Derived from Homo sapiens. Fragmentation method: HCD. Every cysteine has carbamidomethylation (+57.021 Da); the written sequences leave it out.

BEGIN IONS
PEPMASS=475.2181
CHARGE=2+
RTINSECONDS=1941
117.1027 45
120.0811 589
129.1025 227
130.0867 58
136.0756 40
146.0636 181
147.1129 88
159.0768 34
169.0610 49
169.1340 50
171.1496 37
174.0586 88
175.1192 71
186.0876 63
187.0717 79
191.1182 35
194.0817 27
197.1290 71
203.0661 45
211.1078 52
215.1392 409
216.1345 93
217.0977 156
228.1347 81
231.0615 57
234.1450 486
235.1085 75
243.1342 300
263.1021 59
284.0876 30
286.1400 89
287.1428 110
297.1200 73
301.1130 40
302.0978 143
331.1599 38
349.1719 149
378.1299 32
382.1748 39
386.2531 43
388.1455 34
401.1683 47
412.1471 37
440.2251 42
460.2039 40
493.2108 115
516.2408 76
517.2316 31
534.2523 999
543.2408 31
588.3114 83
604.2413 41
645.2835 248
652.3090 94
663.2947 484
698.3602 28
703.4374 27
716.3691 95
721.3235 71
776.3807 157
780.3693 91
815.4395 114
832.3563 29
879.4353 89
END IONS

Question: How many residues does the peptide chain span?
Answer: The peptide has 8 residues.

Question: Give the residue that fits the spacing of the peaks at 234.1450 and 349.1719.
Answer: The match is aspartate (D): gap 115.0269, residue mass 115.0269.

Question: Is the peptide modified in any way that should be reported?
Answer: Yes (acetylation on the N-terminus).

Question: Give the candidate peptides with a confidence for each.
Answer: [+42.0106]-MLEGQDSK (confidence 0.99)

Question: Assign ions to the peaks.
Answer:
129.1025 → y1-18
130.0867 → y1-17
146.0636 → a1
147.1129 → y1
159.0768 → int(EG-28)
169.0610 → int(EG-18)
174.0586 → b1
186.0876 → int(GQ)
187.0717 → int(EG)
203.0661 → int(DS)
215.1392 → int(LE-28)
216.1345 → y2-18
234.1450 → y2
243.1342 → int(LE)
287.1428 → b2
301.1130 → int(GQD)
331.1599 → y3-18
349.1719 → y3
388.1455 → int(GQDS)
460.2039 → y4-17
516.2408 → y5-18
534.2523 → y5
645.2835 → y6-18
663.2947 → y6
776.3807 → y7

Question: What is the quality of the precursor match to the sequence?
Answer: -0.6 ppm, based on a calculated m/z of 475.2184.

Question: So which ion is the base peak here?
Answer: At m/z 534.2523: y5, corresponding to the last 5 residues (GQDSK), charge 1+.